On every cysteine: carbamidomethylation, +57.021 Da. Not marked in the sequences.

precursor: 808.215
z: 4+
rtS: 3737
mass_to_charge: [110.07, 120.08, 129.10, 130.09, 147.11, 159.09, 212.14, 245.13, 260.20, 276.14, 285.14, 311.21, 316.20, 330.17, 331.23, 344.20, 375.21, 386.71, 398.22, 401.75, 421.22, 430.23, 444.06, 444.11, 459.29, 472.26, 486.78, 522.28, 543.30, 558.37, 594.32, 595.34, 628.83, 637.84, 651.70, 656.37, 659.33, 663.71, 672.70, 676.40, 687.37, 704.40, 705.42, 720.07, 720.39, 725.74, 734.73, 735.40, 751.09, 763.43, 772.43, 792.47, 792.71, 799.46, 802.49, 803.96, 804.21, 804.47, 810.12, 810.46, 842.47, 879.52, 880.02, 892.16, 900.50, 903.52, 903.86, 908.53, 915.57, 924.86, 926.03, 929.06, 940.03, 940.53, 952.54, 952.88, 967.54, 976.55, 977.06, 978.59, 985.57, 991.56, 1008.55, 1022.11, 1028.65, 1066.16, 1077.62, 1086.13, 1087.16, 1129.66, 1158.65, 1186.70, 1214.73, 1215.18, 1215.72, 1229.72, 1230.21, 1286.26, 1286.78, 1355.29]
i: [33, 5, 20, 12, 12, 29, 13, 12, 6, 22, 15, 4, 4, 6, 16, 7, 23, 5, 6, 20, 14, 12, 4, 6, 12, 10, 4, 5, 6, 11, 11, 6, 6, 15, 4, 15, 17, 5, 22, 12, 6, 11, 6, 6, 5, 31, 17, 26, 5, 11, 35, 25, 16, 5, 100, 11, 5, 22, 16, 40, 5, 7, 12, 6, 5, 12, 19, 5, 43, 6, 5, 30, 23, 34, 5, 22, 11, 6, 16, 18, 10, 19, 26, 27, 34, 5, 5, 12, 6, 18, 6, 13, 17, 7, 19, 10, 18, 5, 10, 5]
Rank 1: M[Oxidation]KVFHLSLSQSVVLRHHWILPFVQALK
ID confidence: 99%
Share of listed intensity explained: 75%; Cleavages seen: 23 of 26; Protein: U6 snRNA phosphodiesterase 1 (USB1, Q9BQ65); Species: Homo sapiens; Measured neutral mass: 3228.831 Da; Order not fixed by the main ion series: M1-K2, L14-H16
Peak assignments: 110.07 [imm(H)] | 120.08 [imm(F)] | 129.10 [y1-H2O+] | 130.09 [y1-NH3+] | 147.11 [y1+] | 159.09 [imm(W)] | 212.14 [b2-CH4SO+] | 245.13 [int PF] | 260.20 [y2+] | 276.14 [b2+] | 285.14 [int FH] | 311.21 [b3-CH4SO+] | 330.17 [b5++] | 331.23 [y3+] | 344.20 [int PFV] | 375.21 [b3+] | 386.71 [b6++] | 398.22 [int FHL] | 401.75 [y7++] | 421.22 [b7-H2O++] | 430.23 [b7++] | 459.29 [y4+] | 472.26 [int PFVQ] | 486.78 [b8++] | 522.28 [b4+] | 543.30 [int PFVQA] | 558.37 [y5+] | 594.32 [b10++] | 595.34 [b5-CH4SO+] | 628.83 [b11-H2O++] | 637.84 [b11++] | 656.37 [int PFVQAL] | 659.33 [b5+] | 672.70 [b17+++] | 676.40 [y11++] | 687.37 [b12++] | 705.42 [y6+] | 734.73 [b18+++] | 772.43 [b6+] | 802.49 [y7+] | 803.96 [prec-NH3++++] | 810.12 [b20+++] | 810.46 [b20+++ M+1] | 842.47 [b21+++] | 879.52 [y14++] | 880.02 [y14++ M+1] | 903.52 [y23+++] | 908.53 [b8-CH4SO+] | 915.57 [y8+] | 929.06 [y15++] | 940.03 [b16++] | 940.53 [b16++ M+1] | 952.54 [y24+++] | 978.59 [y16++] | 985.57 [y25+++] | 1008.55 [b17++] | 1022.11 [y17++] | 1028.65 [y9+] | 1077.62 [y18-NH3++] | 1086.13 [y18++] | 1129.66 [y19++] | 1214.73 [y10+] | 1215.72 [y10+ M+1] | 1229.72 [y21++] | 1230.21 [y21++ M+1] | 1286.26 [y22++]

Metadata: The analysed material came from Homo sapiens. Peptides were produced with trypsin as the protease. The data were collected using HCD fragmentation.